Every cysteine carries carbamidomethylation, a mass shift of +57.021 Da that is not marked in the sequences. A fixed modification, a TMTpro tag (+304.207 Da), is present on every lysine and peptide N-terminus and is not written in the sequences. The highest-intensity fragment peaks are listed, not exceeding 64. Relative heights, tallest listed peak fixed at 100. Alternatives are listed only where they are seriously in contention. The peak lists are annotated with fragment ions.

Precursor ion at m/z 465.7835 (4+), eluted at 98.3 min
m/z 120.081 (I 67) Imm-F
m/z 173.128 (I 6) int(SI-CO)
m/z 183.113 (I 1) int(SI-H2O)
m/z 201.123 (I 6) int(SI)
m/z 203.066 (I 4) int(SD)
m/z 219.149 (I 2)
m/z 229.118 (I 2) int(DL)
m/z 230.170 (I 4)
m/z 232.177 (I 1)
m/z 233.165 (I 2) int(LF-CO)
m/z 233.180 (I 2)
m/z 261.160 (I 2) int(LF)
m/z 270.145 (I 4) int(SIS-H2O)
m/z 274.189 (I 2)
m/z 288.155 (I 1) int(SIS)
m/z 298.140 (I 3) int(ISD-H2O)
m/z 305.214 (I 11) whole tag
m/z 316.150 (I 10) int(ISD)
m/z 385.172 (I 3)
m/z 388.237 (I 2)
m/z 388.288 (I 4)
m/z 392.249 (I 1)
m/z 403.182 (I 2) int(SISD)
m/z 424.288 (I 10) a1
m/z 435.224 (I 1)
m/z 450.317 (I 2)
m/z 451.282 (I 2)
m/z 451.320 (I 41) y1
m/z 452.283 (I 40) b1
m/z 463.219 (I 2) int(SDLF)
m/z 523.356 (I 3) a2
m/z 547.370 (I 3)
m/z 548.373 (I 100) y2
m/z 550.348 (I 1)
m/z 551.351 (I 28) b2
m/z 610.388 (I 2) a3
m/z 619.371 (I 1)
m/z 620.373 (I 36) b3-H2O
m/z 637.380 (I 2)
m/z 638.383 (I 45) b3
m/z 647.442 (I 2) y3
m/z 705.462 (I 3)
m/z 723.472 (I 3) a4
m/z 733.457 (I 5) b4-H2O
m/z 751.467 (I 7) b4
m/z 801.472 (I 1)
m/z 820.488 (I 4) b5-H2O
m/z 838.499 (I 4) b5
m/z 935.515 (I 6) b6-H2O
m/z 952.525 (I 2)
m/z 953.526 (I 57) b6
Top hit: FVSISDLFVPK
Confidence: 0.99
Mods: only the fixed ones
Theoretical neutral mass: 1859.1054 Da
Matched intensity: 93%
Backbone bonds with an ion: 9 of 10
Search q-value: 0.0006
Protein match: Rab GDP dissociation inhibitor beta (Gdi2, P50399)
Protein's organism: Rattus norvegicus
Neutral mass: 1859.105 Da

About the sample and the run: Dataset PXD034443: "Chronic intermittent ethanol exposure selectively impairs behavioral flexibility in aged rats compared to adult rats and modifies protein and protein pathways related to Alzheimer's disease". Species: Rattus norvegicus. Sample conditions: material: hippocampus; time: aged (70 weeks old at start); tmt mix: ethanol gavage and water gavage rats; fraction: 1. enzyme=trypsin. MS/MS acquired on Q Exactive HF.